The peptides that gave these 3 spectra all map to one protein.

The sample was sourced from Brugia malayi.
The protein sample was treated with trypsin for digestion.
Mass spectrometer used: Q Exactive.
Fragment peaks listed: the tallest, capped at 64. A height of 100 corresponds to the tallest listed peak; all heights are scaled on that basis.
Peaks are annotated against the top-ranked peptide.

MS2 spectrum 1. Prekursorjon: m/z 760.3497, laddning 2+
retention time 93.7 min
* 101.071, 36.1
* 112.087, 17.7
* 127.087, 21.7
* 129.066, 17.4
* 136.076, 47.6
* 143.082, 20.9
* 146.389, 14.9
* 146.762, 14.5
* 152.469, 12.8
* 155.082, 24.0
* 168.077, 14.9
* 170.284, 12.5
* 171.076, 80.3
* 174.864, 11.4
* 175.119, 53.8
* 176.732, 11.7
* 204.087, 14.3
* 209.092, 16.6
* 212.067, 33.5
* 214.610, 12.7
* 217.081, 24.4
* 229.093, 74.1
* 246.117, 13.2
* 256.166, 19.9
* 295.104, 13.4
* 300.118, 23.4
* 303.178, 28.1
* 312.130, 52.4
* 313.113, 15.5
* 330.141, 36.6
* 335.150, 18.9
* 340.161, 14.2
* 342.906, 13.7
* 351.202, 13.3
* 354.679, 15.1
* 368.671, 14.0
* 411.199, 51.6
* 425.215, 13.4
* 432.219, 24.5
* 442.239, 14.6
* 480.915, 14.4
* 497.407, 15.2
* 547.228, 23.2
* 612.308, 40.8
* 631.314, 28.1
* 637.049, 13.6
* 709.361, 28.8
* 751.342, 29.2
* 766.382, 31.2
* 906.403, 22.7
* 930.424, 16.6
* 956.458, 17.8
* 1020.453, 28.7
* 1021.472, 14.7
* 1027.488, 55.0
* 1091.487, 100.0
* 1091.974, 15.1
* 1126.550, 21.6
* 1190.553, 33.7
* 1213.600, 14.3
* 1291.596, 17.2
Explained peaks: y1 +R at 175.119, y2 +Q at 303.178, y3 +E at 432.219, y5 +AQ at 631.314, y7 +M(+15.99)Q at 906.403, y8 +N at 1020.453, y9 +A at 1091.487, y10 +V at 1190.553, y11 +T at 1291.596, b2 +NN at 229.093, b3 +T at 330.141, y8-64 at 956.458, y9-64 at 1027.488, y10-64 at 1126.550, b2-17 at 212.067, b3-18 at 312.130, b3-17 at 313.113, b4-18 at 411.199, parent-18^2 at 751.342, Imm-Q at 101.071, Imm-R-17 at 112.087
Best candidate: NNTVANM(+15.99)QAQEQR
Probability: 99%
Other contenders: nothing close

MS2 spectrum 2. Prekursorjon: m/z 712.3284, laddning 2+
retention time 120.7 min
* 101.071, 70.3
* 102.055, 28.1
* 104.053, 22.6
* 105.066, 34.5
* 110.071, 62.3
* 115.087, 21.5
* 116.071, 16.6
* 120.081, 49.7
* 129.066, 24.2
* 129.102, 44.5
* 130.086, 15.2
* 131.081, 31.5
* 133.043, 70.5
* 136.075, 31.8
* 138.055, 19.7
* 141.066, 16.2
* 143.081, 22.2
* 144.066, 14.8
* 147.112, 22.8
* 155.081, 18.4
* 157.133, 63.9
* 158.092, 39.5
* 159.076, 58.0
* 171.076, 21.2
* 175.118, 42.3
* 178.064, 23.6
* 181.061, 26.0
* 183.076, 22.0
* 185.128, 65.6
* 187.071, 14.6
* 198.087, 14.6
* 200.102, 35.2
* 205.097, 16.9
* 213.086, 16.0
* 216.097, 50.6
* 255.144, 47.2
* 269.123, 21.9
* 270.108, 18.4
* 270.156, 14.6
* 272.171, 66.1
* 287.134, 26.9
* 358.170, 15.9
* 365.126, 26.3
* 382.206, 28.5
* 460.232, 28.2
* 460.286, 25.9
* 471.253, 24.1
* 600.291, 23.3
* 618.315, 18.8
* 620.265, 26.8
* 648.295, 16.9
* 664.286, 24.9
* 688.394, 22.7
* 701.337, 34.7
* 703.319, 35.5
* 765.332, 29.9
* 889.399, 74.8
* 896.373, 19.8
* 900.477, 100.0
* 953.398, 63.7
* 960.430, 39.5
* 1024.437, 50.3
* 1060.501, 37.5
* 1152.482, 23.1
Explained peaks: y1 +R at 175.118, y2 +P at 272.171, y4 +GM at 460.232, y6 +GM(+15.99) at 664.286, y7 +T at 765.332, y8 +M at 896.373, y9 +G at 953.398, y10 +A at 1024.437, y12^2 +SQ at 620.265, b2 +LA at 185.128, b5 +SQA at 471.253, b12 at 1152.482, y1-17 at 158.092, y2-17 at 255.144, y6-64 at 600.291, y7-64 at 701.337, y9-64 at 889.399, y10-64 at 960.430, b4-18 at 382.206, a2 at 157.133, parent-18^2 at 703.319, int(ASQ-18) at 269.123, int(ASQ) at 287.134, int(ASQA) at 358.170, Imm-Q at 101.071, Imm-M at 104.053
Best candidate: LASQAGMTGM(+15.99)GMPR
Probability: 90%
Other contenders: nothing close

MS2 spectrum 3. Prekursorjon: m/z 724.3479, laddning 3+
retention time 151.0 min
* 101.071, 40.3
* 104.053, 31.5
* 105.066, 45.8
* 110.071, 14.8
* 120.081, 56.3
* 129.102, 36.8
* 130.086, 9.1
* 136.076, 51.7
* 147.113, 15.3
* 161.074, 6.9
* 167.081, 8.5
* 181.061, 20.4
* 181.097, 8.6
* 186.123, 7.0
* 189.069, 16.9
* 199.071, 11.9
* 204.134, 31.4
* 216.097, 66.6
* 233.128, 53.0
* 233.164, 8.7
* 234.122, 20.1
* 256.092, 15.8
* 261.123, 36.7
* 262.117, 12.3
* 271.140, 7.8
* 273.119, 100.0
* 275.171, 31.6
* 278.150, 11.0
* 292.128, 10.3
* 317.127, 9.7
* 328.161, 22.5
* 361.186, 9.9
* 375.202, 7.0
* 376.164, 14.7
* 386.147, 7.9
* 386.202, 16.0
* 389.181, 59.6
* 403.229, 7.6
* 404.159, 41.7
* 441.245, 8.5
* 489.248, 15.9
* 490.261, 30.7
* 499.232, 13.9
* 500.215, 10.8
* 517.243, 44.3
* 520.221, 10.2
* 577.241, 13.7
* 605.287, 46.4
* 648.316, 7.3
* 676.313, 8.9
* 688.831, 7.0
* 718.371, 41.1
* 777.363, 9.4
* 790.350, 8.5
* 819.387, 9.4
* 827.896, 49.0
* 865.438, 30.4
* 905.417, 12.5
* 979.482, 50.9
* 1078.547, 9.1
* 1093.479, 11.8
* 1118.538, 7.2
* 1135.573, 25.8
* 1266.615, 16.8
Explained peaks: y1 +K at 147.113, y2 +G at 204.134, y3 +A at 275.171, y4 +Q at 403.229, y5 +S at 490.261, y6 +D at 605.287, y7 +L at 718.371, y8 +F at 865.438, y9 +N at 979.482, y10 +V at 1078.547, y11 +G at 1135.573, y12 +M at 1266.615, y15^2 +PYQ at 827.896, b2 +SQ at 216.097, b3 +G at 273.119, b4 +M at 404.159, b5 +I at 517.243, b7 +PY at 777.363, b8 +Q at 905.417, b10 +MG at 1093.479, y1-18 at 129.102, y1-17 at 130.086, y2-18 at 186.123, y4-17 at 386.202, y11-17 at 1118.538, y13-18^2 at 688.831, y15-17^2 at 819.387, b2-17 at 199.071, b3-17 at 256.092, b4-18 at 386.147, b5-18 at 499.232, b5-17 at 500.215, a4 at 376.164, a5 at 489.248, int(GM-28) at 161.074, int(GM) at 189.069, int(PY-28) at 233.128, int(NF-28) at 234.122, int(PY) at 261.123, int(NF) at 262.117, int(GVN) at 271.140, int(YQ) at 292.128, int(QGM) at 317.127, int(VNF) at 361.186, int(NFL) at 375.202, int(PYQ) at 389.181, int(PYQM) at 520.221, int(PYQMG) at 577.241, int(PYQMGV) at 676.313, Imm-Q at 101.071, Imm-M at 104.053, Imm-F at 120.081, Imm-Y at 136.076
Best candidate: SQGMIPYQMGVNFLDSQAGK
Probability: 99%
Other contenders: nothing close

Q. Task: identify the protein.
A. Uncharacterized protein (Bma-clik-1, A0A7I4NMH9).

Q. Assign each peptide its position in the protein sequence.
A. LASQAGMTGMGMPR (210-223), NNTVANMQAQEQR (308-320), SQGMIPYQMGVNFLDSQAGK (321-340).

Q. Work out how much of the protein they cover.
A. Covered: 47 of 405 residues = 12%.